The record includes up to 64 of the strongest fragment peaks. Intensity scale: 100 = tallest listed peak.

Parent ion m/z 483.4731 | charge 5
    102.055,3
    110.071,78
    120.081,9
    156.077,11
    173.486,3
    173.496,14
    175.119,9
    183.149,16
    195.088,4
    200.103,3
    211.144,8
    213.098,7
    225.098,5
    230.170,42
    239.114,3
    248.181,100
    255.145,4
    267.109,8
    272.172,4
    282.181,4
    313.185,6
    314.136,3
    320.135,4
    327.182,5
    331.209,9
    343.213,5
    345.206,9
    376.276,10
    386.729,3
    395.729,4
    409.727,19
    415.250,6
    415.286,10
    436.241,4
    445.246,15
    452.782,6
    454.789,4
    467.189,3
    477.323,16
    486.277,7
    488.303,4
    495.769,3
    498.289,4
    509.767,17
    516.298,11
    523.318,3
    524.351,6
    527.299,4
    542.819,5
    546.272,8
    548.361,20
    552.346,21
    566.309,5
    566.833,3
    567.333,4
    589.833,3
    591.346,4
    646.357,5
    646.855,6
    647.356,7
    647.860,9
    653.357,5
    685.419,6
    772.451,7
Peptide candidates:
1. K[TMT6plex]GHHEAELTPLAQSHATK[TMT6plex] (confidence 55%)
2. [TMT6plex]-KGHHEAELTPLAQSHATK[TMT6plex] (confidence 45%)
Too few site-determining ions to place the modification firmly.
Ions assigned (first sequence): 102.055 -> E immonium; 110.071 -> H immonium; 183.149 -> internal-PL-CO; 195.088 -> internal-GH; 200.103 -> internal-AQ; 211.144 -> internal-PL; 225.098 -> internal-SH; 230.170 -> tag ion; 239.114 -> internal-HE-CO; 267.109 -> internal-HE; 282.181 -> internal-PLA; 313.185 -> internal-LAQ; 343.213 -> y4++; 345.206 -> b4++; 376.276 -> y1+; 386.729 -> y5++; 409.727 -> b5++; 415.286 -> b2+; 436.241 -> b6-H2O++; 445.246 -> b6++; 467.189 -> internal-HEAE; 477.323 -> y2+; 486.277 -> y7++; 509.767 -> b7++; 524.351 -> a3+; 542.819 -> y8++; 548.361 -> y3+; 552.346 -> b3+; 566.309 -> b8++; 591.346 -> y9++; 685.419 -> y4+; 772.451 -> y5+

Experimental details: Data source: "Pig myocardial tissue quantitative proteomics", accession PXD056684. Sampled organism(s): Sus scrofa domesticus. Recorded for this sample: strain: Large White; material: myocardial tissue. Proteolytic enzyme: trypsin. Acquisition: HCD on Orbitrap Fusion.